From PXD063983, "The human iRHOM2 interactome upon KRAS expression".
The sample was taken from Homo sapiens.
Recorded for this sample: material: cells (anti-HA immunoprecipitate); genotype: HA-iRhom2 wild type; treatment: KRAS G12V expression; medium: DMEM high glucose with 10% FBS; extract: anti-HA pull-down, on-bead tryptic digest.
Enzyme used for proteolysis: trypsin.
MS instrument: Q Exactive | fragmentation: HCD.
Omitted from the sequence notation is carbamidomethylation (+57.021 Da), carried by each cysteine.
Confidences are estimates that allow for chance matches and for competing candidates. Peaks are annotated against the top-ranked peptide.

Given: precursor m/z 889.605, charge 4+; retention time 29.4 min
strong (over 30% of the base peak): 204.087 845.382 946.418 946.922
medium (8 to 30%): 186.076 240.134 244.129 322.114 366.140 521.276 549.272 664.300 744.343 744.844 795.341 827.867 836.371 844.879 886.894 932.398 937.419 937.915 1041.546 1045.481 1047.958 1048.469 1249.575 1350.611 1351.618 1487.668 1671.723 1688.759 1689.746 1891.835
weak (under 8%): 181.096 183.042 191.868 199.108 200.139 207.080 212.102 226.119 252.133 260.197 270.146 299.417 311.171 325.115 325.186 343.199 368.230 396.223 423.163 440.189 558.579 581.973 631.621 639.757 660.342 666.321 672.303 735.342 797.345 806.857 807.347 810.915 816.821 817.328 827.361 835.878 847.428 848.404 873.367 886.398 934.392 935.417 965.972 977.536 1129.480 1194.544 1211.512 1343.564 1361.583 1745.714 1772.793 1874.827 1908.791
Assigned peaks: 260.197 -> y2 +IK, 549.272 -> y4 +CE, 664.300 -> y5 +D, 795.341 -> y6 +M, 932.398 -> y7 +H, 1045.481 -> y8 +L, 1249.575 -> y10 +GF, 1350.611 -> y11 +T, 1487.668 -> y12 +H, 744.343 -> y12(2+), 440.189 -> b4, 735.342 -> y12-H2O(2+), 322.114 -> b3-NH3, 423.163 -> b4-NH3, 186.076 -> ox HexNAc-H2O, 204.087 -> ox HexNAc, 366.140 -> ox HexHexNAc, 844.879 -> Y0(2+), 946.418 -> Y1(2+), 1047.958 -> Y2(2+), 1688.759 -> Y0, 1891.835 -> Y1, 744.844 -> y12(2+)+i, 845.382 -> Y0(2+)+i, 946.922 -> Y1(2+)+i, 1048.469 -> Y2(2+)+i, 1351.618 -> y11+i
ID: SN[+1864.6342]HTGFLHMDCEIK as its M+2 isotope (90%)
Calculated mass: 3552.3788 Da
Bond coverage: 9 of 13
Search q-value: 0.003
Taxon: Homo sapiens
Precursor neutral mass: 3554.391 Da (M+2 peak)